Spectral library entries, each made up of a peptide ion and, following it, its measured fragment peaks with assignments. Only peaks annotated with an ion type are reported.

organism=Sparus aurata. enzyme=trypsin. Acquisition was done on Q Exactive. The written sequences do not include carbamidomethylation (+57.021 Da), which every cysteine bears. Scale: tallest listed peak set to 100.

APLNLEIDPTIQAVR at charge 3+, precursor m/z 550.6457
141.102, 15% "a2+"
143.117, 11% "int AV-CO"
169.096, 18% "b2+"
171.112, 26% "int AV"
175.118, 40% "y1+"
181.096, 11% "int PT-H2O"
183.148, 13% "int PL-CO"
197.127, 9% "int TI-H2O"
199.107, 16% "int PT"
200.138, 9% "int LN-CO"
201.122, 14% "int ID-CO"
211.143, 12% "int PL"
215.138, 14% "int TI"
228.132, 15% "int LN"
229.117, 15% "int ID"
242.149, 19% "int IQ"
243.133, 13% "int LE"
257.159, 12% "y2-NH3+"
274.185, 9% "y2+"
313.185, 10% "int IQA"
325.185, 22% "int PLN"
345.223, 33% "y3+"
357.175, 22% "int NLE"
392.735, 24% "y7++"
396.222, 14% "b4+"
455.270, 11% "y4-H2O+"
456.252, 11% "y4-NH3+"
473.281, 100% "y4+"
509.306, 16% "b5+"
567.311, 15% "int PLNLE"
586.364, 64% "y5+"
621.320, 11% "b6-NH3+"
638.347, 32% "b6+"
687.411, 32% "y6+"
751.432, 9% "b7+"
766.453, 27% "y7-H2O+"
784.463, 41% "y7+"
866.457, 39% "b8+"
881.481, 11% "y8-H2O+"
1046.545, 11% "b10-H2O+"
Confidence: 0.99

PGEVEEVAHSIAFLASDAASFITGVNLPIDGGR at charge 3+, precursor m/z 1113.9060
235.106, 6% "int SF"
284.123, 14% "b3+"
289.160, 55% "y3+"
345.139, 9% "int ASDA"
383.188, 7% "b4+"
404.189, 7% "y4+"
512.232, 8% "b5+"
518.240, 13% "b10++"
610.297, 24% "b12++"
614.322, 75% "y6+"
683.833, 28% "b13++"
727.406, 16% "y7+"
740.377, 12% "b14++"
775.895, 15% "b15++"
811.380, 7% "b8+"
841.447, 60% "y8+"
867.912, 7% "b17-H2O++"
876.922, 28% "b17++"
912.443, 10% "b18++"
940.515, 25% "y9+"
948.443, 17% "b9+"
982.469, 15% "b20-H2O++"
997.538, 73% "y10+"
1035.468, 13% "b10+"
1098.585, 100% "y11+"
1130.545, 9% "b11-H2O+"
1148.557, 9% "b11+"
1211.671, 35% "y12+"
1219.585, 25% "b12+"
1358.731, 20% "y13+"
1366.660, 15% "b13+"
1367.661, 16% "b13+ isotope"
1445.774, 26% "y14+"
1446.770, 28% "y14+ isotope"
1479.734, 22% "b14+"
1516.808, 8% "y15+"
1550.775, 17% "b15+"
1752.830, 8% "b17+"
Confidence: 0.99

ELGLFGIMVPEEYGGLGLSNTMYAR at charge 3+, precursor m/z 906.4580
215.137, 23% "a2+"
225.122, 11% "b2-H2O+"
228.133, 14% "int GGL"
243.132, 12% "b2+"
285.154, 11% "int GGLG"
300.153, 13% "b3+"
356.143, 32% "int PEE"
409.216, 14% "y3+"
599.314, 13% "b6-H2O+"
755.341, 17% "y6+"
842.375, 70% "y7+"
861.453, 12% "b8+"
879.408, 11% "y16++"
879.907, 16% "y16++ isotope"
955.464, 27% "y8+"
960.516, 25% "b9+"
1012.479, 100% "y9+"
1125.566, 12% "y10+"
1182.584, 19% "y11+"
1239.609, 24% "y12+"
1402.676, 12% "y13+"
1757.806, 17% "y16+"
Confidence: 0.90